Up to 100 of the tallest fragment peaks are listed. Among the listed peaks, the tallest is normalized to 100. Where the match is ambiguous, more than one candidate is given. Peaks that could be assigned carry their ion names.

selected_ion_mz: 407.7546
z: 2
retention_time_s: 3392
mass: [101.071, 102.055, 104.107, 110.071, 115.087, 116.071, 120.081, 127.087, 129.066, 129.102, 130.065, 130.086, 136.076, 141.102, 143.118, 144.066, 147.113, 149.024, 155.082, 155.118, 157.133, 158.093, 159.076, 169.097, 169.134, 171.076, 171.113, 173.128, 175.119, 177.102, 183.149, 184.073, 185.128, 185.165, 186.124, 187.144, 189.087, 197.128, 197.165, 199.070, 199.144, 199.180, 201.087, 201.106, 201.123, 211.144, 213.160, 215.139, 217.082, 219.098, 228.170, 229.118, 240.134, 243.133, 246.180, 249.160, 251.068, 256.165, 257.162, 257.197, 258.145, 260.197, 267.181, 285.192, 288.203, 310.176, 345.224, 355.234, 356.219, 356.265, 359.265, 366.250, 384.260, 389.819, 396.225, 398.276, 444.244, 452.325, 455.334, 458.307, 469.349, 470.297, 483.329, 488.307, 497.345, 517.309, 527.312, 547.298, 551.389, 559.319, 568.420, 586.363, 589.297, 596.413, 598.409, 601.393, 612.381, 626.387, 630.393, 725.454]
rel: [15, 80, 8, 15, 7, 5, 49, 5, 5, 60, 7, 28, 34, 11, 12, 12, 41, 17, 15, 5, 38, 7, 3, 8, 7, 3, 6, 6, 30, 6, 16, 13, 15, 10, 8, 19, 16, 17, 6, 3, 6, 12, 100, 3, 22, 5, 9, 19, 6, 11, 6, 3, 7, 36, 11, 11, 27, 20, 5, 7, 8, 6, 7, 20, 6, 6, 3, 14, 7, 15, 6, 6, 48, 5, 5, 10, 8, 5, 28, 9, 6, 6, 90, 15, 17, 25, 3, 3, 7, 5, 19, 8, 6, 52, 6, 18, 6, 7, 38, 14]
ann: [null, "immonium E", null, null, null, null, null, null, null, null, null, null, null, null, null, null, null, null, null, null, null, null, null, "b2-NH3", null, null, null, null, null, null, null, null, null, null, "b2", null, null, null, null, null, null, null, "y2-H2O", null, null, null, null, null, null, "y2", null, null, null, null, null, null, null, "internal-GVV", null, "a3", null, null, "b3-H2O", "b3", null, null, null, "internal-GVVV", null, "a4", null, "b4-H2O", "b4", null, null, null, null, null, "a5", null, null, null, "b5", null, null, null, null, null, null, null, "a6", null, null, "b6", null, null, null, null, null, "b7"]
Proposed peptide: KGVVVLEA
Confidence in the match: 0.95
Next best: none found
Cleavages seen: 6 of 7 | Source protein: 60S ribosomal protein L31 (D9Q98_007627, A0A9D4TMF0) | Protein positions: 105-112 | Residues whose order the peaks leave open: K1-G2

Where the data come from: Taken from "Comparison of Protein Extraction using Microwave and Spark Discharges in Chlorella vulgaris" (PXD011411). The sample was obtained from Chlorella vulgaris. Sample conditions: material: whole cells; treatment: spark discharge; extract: pellet; time: directly processed. The enzyme used for digestion was trypsin. Instrument: Q Exactive (fragmentation by HCD).